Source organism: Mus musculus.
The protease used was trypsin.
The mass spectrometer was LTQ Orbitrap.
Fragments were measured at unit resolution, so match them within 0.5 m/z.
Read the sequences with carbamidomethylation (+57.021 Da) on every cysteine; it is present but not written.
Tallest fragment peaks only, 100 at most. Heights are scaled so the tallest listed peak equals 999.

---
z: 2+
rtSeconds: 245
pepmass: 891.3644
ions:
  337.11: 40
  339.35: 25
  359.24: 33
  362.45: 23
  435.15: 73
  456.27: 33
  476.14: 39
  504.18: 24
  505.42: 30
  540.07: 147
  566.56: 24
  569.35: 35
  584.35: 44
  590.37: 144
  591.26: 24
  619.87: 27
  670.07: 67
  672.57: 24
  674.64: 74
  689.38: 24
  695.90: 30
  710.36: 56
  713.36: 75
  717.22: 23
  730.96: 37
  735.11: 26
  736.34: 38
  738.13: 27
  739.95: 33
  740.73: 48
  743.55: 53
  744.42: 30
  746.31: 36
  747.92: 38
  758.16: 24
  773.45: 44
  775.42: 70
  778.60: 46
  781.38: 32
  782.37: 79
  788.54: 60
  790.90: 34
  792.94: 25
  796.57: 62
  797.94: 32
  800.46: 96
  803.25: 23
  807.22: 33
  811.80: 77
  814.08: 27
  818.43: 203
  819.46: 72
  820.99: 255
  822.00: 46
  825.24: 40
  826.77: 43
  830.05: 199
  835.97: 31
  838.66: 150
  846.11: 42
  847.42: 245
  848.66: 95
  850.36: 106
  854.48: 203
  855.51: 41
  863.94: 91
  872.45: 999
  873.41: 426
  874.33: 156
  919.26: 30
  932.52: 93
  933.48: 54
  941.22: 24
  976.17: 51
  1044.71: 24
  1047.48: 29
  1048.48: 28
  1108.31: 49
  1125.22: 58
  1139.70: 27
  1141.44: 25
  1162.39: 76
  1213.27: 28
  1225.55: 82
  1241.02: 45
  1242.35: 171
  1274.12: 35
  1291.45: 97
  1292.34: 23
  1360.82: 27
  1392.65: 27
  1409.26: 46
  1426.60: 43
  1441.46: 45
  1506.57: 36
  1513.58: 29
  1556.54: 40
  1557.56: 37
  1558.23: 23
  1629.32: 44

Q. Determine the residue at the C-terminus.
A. The residue is serine (S).

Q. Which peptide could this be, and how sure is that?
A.
1. SMGSQEDDSGNK(+6)PSSYS [very strong]

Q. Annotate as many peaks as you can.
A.
540.07  y5
717.22  b7-H2O
735.11  b7
838.66  b16++ or y16-H2O++
850.36  b8
919.26  b9-H2O
932.52  y9
933.48  y9 isotope
976.17  b10-H2O
1047.48  y10
1108.31  b11
1162.39  y11
1225.55  b12-NH3
1242.35  b12
1291.45  y12
1292.34  y12 isotope
1426.60  b14
1506.57  y14
1513.58  b15

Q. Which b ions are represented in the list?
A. b7, b8, b11, b12, b14 and b15.

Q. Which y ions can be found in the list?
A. y5, y9, y10, y11, y12 and y14.

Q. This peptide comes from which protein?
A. COP9 signalosome complex subunit 3 (Cops3, O88543), residues 407 to 423.

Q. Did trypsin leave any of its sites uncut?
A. The peptide contains none.